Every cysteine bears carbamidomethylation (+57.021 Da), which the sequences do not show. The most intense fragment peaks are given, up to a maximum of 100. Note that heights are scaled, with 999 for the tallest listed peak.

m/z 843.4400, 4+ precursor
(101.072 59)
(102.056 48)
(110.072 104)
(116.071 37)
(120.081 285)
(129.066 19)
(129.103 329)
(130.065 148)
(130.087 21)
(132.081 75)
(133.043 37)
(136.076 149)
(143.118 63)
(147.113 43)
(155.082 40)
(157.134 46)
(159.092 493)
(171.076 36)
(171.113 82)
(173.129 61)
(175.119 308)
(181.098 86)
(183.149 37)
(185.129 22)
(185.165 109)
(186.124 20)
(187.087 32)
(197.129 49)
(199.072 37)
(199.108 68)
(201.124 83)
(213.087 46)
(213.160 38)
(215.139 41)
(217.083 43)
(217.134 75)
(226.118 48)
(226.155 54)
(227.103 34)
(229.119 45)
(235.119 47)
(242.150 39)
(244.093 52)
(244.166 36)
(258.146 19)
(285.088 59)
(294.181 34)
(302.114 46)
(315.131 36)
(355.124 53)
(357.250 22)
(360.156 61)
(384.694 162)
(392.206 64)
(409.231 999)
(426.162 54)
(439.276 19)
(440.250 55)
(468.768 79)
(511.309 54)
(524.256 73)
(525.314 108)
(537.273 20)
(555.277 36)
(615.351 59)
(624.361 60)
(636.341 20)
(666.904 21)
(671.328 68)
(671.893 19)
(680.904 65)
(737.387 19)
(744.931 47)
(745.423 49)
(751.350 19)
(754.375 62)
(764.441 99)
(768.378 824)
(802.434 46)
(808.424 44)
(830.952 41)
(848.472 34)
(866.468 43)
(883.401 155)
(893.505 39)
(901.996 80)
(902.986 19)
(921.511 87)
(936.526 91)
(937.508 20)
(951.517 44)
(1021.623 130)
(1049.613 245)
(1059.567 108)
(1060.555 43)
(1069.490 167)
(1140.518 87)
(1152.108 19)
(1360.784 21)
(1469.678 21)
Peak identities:
  101.072 immonium Q
  110.072 immonium H
  120.081 immonium F
  129.066 internal-GA
  143.118 internal-AV-CO
  155.082 internal-PG
  157.134 internal-AL-CO
  159.092 immonium W
  171.113 internal-AV
  173.129 internal-VT-CO
  175.119 y1
  181.098 internal-PT-H2O
  185.129 internal-AL
  197.129 internal-TL-H2O
  199.072 internal-DT-H2O
  199.108 internal-PT
  201.124 internal-VT
  213.087 internal-PD
  215.139 internal-TL
  217.083 internal-DT
  226.155 b2
  229.119 internal-DL
  235.119 internal-PH
  242.150 internal-LQ
  244.093 internal-QN[+0.9840]
  302.114 internal-WD
  315.131 internal-N[+0.9840]GAA
  360.156 internal-DPF
  384.694 y6²⁺
  392.206 y3-NH3
  409.231 y3
  439.276 b4
  440.250 internal-PTLQ
  468.768 b9²⁺
  524.256 y4
  525.314 b10²⁺
  555.277 internal-PTLQN[+0.9840]
  615.351 b12-H2O²⁺
  624.361 b12²⁺
  671.328 y5
  671.893 b13-H2O²⁺
  680.904 b13²⁺
  744.931 b14²⁺
  751.350 y6-NH3
  764.441 b7
  768.378 y6
  802.434 b15²⁺
  830.952 b16²⁺
  848.472 b8-NH3
  866.468 b17²⁺
  883.401 y7
  901.996 b18²⁺
  936.526 b9
  951.517 b19²⁺
  1049.613 b10
  1059.567 b21²⁺
  1069.490 y8
  1140.518 y9
  1360.784 b13
  1469.678 y12
Rank 1: KPGRLPDTALPTLQN[+0.9840]GAAVTDLAWDPFDPHR - more likely than not, 80%; KPGRLPDTALPTLQ[+0.9840]NGAAVTDLAWDPFDPHR - less likely, 10%
The peaks do not settle the modification site.
Protein match: Coronin-7 (CORO7, P57737) | Protein positions: 529-559 | Organism: Homo sapiens | Neutral mass: 3369.731 Da

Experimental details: Source species: Homo sapiens. Sample details: material: peripheral blood mononuclear cells; treatment: untreated control; extract: cytoplasmic proteins; method: LC-MS/MS, Q Exactive. Proteins were cut into peptides with trypsin. Fragmentation was done with HCD.